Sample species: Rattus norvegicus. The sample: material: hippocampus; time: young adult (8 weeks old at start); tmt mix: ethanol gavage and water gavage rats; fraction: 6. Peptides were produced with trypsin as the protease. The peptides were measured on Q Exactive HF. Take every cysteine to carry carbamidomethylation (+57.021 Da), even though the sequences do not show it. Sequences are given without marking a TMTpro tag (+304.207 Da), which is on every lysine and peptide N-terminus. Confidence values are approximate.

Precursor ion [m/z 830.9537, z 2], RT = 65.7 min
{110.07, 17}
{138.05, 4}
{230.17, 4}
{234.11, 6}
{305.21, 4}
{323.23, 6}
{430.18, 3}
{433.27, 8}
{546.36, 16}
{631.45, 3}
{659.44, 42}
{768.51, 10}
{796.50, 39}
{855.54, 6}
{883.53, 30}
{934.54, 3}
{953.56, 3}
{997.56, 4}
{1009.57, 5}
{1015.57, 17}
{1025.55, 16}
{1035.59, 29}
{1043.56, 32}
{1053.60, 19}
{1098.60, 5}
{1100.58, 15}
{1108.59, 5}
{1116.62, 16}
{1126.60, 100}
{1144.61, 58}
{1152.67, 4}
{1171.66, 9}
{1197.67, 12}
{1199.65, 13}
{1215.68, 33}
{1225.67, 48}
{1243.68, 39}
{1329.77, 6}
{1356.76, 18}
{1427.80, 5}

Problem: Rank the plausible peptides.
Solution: QLLHSCTVIATN
Posterior probability: 99%

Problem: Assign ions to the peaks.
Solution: immonium H at 110.07 | y2 at 234.11 | cleaved tag at 305.21 | b1 at 433.27 | b2 at 546.36 | a3 at 631.45 | b3 at 659.44 | a4 at 768.51 | b4 at 796.50 | a5 at 855.54 | b5 at 883.53 | a6 at 1015.57 | b6-18 at 1025.55 | b6 at 1043.56 | a7 at 1116.62 | b7-18 at 1126.60 | b7 at 1144.61 | a8 at 1215.68 | b8-18 at 1225.67 | b8 at 1243.68 | b9 at 1356.76 | b10 at 1427.80